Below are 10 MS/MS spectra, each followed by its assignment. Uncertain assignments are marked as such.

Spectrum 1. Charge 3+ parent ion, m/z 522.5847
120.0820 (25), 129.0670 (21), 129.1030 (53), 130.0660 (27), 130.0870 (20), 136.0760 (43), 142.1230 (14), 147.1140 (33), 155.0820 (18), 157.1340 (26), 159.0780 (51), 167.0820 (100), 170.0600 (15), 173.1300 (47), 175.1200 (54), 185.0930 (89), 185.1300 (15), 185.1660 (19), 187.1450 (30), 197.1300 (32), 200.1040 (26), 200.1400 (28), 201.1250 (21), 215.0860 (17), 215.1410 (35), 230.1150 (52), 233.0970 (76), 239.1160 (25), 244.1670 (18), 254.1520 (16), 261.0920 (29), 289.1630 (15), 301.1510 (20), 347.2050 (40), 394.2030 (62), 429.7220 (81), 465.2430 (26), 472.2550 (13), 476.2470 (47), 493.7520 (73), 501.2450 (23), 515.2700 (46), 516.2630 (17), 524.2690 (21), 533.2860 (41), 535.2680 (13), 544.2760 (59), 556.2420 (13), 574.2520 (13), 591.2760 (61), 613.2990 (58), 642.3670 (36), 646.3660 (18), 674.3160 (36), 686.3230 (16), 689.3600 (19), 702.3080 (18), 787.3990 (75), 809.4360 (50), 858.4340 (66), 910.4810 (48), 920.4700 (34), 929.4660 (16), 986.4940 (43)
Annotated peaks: no assignments
First choice: unidentified

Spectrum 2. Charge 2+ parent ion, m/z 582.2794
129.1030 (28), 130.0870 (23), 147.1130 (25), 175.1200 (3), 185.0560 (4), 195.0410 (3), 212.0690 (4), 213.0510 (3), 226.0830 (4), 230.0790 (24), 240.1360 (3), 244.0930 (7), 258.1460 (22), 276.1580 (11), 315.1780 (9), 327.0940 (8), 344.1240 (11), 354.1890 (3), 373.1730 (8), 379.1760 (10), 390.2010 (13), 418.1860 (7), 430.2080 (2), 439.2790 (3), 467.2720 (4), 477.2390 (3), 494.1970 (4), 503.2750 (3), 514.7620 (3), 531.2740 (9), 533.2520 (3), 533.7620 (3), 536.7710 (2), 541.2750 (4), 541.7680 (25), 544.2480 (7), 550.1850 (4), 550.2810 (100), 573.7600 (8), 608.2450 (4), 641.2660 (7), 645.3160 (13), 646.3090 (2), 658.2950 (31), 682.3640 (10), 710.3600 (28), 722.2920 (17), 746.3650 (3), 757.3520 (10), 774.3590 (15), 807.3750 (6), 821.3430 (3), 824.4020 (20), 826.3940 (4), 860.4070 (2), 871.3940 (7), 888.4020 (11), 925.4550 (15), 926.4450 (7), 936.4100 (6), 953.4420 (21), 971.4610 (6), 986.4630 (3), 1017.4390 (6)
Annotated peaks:
y1 147.1130
y2 276.1580
y3 390.2010
y6 746.3650
y7 860.4070
b3 418.1860
b4 531.2740
b5 645.3160
b6 774.3590
b7 888.4020
b8 1017.4390
y1-H2O 129.1030
y1-NH3 130.0870
y2-H2O 258.1460
y3-NH3 373.1730
b3-CH4SO 354.1890
b4-CH4SO 467.2720
b6-CH4SO 710.3600
b6-NH3(2+) 379.1760
b7-CH4SO 824.4020
b8-CH4SO 953.4420
a4 503.2750
p-CH4SO(2+) 550.2810
p-NH3(2+) 573.7600
First choice: RM[+15.9949]NLNENEK
ID confidence: firm

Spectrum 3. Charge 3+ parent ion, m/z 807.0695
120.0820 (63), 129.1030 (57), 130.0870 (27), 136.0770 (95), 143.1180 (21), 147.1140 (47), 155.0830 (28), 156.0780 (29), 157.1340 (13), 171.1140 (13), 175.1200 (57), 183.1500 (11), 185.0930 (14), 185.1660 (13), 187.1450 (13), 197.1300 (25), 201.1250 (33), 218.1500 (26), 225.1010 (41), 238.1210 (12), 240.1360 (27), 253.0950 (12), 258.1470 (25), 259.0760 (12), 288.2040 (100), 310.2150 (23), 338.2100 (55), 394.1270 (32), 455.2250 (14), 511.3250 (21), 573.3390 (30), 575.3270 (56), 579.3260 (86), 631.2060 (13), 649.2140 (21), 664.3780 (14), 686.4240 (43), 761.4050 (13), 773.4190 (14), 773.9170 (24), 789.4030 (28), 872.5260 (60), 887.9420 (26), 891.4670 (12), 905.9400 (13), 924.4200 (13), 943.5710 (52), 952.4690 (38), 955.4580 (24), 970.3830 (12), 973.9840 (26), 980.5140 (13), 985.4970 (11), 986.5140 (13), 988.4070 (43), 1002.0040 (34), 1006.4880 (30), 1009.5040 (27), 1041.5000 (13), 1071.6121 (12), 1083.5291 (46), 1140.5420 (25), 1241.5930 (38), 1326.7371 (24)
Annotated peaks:
y1 147.1140
y2 218.1500
y5 575.3270
y6 761.4050
y15(2+) 955.4580
y17(2+) 1041.5000
b3 338.2100
y1-H2O 129.1030
y1-NH3 130.0870
y2-NH3 201.1250
y5-CH4SO 511.3250
y17-CH4SO(2+) 1009.5040
a2 197.1300
a3 310.2150
First choice: [-17.0265]-QIIATC[+57.0215]M[+15.9949]NDQKDKLWPM[+15.9949]LAK
ID confidence: good

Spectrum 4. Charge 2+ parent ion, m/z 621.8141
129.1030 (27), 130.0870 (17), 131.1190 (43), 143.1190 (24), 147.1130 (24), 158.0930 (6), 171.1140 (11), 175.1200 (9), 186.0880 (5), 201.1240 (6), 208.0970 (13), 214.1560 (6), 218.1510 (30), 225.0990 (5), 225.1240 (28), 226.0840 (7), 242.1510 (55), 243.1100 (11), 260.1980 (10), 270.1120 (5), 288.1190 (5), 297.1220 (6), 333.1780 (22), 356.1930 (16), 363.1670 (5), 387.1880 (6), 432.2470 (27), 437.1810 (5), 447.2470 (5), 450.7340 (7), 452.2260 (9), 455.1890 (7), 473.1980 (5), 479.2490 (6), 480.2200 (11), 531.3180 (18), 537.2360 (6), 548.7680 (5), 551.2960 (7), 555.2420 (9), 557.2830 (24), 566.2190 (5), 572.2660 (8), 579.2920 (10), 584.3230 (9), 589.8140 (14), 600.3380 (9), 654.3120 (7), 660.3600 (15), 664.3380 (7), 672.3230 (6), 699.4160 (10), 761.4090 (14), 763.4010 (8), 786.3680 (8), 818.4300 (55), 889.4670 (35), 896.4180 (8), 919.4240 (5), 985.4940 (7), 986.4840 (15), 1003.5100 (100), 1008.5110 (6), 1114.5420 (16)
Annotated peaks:
y1 147.1130
y2 260.1980
y5 664.3380
y6 763.4010
y7(2+) 450.7340
y8(2+) 479.2490
b2 171.1140
b5 480.2200
b6 579.2920
b10(2+) 548.7680
y1-H2O 129.1030
y1-NH3 130.0870
y5-CH4SO 600.3380
y8-CH4SO(2+) 447.2470
y9-CH4SO 1008.5110
a2 143.1190
a5 452.2260
a6 551.2960
p-CH4SO(2+) 589.8140
First choice: GLDGHVM[+15.9949]EQLK
ID confidence: firm

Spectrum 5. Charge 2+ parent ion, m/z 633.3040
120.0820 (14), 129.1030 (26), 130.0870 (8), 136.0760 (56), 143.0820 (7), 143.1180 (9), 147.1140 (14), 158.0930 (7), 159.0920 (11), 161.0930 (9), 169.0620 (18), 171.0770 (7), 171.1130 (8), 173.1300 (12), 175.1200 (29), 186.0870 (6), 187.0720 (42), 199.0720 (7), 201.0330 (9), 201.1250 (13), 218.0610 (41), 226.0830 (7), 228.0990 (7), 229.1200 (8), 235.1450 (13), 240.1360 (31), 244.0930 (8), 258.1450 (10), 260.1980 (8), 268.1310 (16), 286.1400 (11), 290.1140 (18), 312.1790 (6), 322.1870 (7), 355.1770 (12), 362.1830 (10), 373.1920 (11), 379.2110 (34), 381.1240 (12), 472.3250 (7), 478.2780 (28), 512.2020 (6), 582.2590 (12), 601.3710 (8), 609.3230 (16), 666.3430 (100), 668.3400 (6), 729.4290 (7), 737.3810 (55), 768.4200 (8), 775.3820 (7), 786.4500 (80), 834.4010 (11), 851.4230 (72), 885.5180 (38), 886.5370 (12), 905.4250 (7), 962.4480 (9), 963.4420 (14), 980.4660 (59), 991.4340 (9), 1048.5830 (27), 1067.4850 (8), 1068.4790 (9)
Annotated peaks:
y1 175.1200
y2 322.1870
y3 379.2110
y4 478.2780
y5 609.3230
y6 666.3430
y7 737.3810
y8 851.4230
y9 980.4660
b2 187.0720
b3 286.1400
y1-NH3 158.0930
y3-NH3 362.1830
y8-NH3 834.4010
y9-H2O 962.4480
y9-NH3 963.4420
b2-H2O 169.0620
b3-H2O 268.1310
b5-NH3 512.2020
b6-H2O 582.2590
a3 258.1450
internal-NA 186.0870
internal-VE-CO 201.1250
internal-EN-H2O 226.0830
internal-VE 229.1200
internal-EN 244.0930
imm(F) 120.0820
First choice: EGVENAGMVGFR
ID confidence: firm

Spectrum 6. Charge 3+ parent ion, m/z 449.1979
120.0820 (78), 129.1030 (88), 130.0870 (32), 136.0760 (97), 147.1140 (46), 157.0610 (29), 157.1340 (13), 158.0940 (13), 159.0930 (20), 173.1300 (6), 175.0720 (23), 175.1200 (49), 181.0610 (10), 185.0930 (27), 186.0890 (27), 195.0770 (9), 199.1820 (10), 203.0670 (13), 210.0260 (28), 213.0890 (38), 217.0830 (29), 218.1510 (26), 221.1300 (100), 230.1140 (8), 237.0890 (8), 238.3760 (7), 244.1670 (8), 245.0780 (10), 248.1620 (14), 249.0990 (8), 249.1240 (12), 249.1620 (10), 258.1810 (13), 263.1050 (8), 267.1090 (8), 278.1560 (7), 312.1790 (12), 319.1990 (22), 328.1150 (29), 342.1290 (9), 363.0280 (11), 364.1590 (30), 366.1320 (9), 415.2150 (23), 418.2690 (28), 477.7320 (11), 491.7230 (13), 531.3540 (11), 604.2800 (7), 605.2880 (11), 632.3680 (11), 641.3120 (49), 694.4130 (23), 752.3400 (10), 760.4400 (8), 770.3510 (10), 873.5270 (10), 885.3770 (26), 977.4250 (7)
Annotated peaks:
y1 147.1140
y2 278.1560
y3 415.2150
y5 641.3120
y6 770.3510
y7 885.3770
y8(2+) 491.7230
b2 249.1240
b3 364.1590
y1-H2O 129.1030
y1-NH3 130.0870
y6-H2O 752.3400
a2 221.1300
internal-DPD 328.1150
internal-PDE 342.1290
imm(F) 120.0820
First choice: TFDPDEPEHMK
ID confidence: firm

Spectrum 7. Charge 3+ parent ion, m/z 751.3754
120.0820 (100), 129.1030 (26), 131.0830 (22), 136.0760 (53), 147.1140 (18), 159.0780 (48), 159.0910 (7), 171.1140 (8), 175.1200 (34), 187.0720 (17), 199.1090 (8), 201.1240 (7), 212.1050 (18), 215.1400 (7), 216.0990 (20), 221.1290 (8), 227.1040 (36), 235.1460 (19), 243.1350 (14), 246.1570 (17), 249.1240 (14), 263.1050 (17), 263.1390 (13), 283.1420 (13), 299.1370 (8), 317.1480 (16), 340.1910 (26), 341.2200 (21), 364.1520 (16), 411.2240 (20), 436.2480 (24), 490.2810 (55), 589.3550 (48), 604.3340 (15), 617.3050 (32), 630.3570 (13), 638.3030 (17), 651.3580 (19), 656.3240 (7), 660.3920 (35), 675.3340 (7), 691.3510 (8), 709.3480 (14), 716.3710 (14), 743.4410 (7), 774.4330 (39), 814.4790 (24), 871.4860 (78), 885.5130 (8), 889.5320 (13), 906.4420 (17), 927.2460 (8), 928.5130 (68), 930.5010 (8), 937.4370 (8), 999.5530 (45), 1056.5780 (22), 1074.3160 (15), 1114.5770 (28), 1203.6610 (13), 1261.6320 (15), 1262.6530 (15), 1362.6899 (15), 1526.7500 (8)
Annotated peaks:
y1 175.1200
y2 246.1570
y4 490.2810
y5 589.3550
y6 660.3920
y7 774.4330
y8 871.4860
y8(2+) 436.2480
y9 928.5130
y10 999.5530
y11 1114.5770
y12 1261.6320
y13 1362.6899
b2 159.0780
b3 216.0990
b4 317.1480
b7 656.3240
b4-H2O 299.1370
b8-H2O 709.3480
a2 131.0830
internal-AV 171.1140
internal-DA 187.0720
internal-TP 199.1090
internal-PN 212.1050
internal-EI-CO 215.1400
internal-TF-CO 221.1290
internal-PE 227.1040
internal-EI 243.1350
internal-TF 249.1240
internal-FD 263.1050
internal-PNA 283.1420
internal-PEI 340.1910
internal-TFD 364.1520
internal-PEIA 411.2240
internal-PEIAYT 675.3340
imm(F) 120.0820
imm(Y) 136.0760
First choice: SAGTPEIAYTFDAGPNAVMIAR
ID confidence: firm

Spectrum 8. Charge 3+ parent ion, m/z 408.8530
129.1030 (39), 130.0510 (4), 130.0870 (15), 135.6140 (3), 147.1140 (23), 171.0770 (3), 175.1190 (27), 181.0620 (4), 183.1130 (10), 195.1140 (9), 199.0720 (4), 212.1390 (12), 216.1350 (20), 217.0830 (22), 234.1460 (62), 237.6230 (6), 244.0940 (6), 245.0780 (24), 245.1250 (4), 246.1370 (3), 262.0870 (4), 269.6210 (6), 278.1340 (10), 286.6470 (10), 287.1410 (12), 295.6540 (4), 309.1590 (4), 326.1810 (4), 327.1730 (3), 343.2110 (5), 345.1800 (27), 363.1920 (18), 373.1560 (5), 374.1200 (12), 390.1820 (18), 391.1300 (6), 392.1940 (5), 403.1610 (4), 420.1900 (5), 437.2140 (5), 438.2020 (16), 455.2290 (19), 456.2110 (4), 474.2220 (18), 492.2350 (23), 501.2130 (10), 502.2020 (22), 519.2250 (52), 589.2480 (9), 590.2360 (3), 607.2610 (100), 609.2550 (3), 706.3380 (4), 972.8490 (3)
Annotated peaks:
y1 147.1140
y2 234.1460
y3 363.1920
y4 492.2350
y5 607.2610
y6 706.3380
b3 390.1820
b4 519.2250
y1-H2O 129.1030
y1-NH3 130.0870
y2-H2O 216.1350
y3-H2O 345.1800
y4-H2O 474.2220
y5-H2O 589.2480
y5-NH3 590.2360
b2-CH4SO 212.1390
b3-NH3 373.1560
b4-CH4SO 455.2290
b4-H2O 501.2130
b4-NH3 502.2020
internal-ES-H2O 199.0720
internal-ES 217.0830
internal-NE 244.0940
internal-DE 245.0780
internal-M[+15.9949]N 262.0870
internal-DEE 374.1200
internal-M[+15.9949]NE 391.1300
First choice: KM[+15.9949]NEVDEESK
ID confidence: firm

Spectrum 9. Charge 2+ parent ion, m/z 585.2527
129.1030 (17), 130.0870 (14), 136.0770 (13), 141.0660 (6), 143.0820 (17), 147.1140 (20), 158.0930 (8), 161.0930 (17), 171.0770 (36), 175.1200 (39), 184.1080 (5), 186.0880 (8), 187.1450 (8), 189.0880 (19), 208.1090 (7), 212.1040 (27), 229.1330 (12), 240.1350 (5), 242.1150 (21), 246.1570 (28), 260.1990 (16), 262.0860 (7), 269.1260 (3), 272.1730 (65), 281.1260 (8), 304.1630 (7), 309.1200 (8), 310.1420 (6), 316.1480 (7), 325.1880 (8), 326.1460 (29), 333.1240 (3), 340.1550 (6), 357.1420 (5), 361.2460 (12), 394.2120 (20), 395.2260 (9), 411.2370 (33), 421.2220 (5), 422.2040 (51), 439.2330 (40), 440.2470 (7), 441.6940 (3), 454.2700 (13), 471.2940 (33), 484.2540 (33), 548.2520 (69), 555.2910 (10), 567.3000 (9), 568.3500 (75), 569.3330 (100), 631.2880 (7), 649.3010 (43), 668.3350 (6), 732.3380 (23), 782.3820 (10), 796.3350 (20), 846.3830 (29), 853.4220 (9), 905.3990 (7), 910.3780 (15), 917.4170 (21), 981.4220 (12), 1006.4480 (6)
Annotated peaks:
y1 175.1200
y2 304.1630
y4 548.2520
y5 649.3010
y6 796.3350
y7 910.3780
y8 981.4220
b2 189.0880
y1-NH3 158.0930
y4-CH4SO 484.2540
y5-H2O 631.2880
y5-H2O(2+) 316.1480
y6-CH4SO 732.3380
y7-CH4SO 846.3830
y8-CH4SO 917.4170
b2-H2O 171.0770
b3-H2O 242.1150
b4-NH3 357.1420
a2 161.0930
internal-ANM[+15.9949] 333.1240
First choice: STANM[+15.9949]TPM[+15.9949]ER
ID confidence: firm

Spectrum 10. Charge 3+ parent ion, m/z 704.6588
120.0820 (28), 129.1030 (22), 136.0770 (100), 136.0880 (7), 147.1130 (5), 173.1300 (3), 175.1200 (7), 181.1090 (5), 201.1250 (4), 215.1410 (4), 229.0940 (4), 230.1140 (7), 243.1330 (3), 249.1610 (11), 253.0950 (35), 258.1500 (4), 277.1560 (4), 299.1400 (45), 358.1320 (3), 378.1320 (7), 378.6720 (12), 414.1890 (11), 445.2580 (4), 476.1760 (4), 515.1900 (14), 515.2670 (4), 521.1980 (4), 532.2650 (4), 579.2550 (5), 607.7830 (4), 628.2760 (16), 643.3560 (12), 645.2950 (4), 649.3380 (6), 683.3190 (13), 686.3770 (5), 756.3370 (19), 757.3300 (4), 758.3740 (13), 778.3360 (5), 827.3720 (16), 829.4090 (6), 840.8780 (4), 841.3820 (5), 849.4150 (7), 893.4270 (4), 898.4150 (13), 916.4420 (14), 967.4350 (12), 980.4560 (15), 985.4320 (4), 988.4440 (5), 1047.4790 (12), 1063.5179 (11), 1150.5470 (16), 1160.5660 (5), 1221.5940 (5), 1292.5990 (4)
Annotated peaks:
y1 175.1200
y4 579.2550
y7 893.4270
y8 980.4560
y10(2+) 607.7830
b2 253.0950
b4 515.1900
b5 628.2760
b6 756.3370
b6(2+) 378.6720
b7 827.3720
b7(2+) 414.1890
b8 898.4150
b9 985.4320
y5-CH4SO 643.3560
y9-CH4SO 1063.5179
y11-CH4SO 1221.5940
b9-H2O 967.4350
internal-AAS 230.1140
internal-DFD 378.1320
imm(F) 120.0820
First choice: HDFDLQAASFSADKEQM[+15.9949]R
ID confidence: firm

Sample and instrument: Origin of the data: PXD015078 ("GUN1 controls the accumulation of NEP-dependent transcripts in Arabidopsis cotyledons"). The sample was prepared from Arabidopsis thaliana. Protein cleavage by trypsin. Instrument | Q Exactive.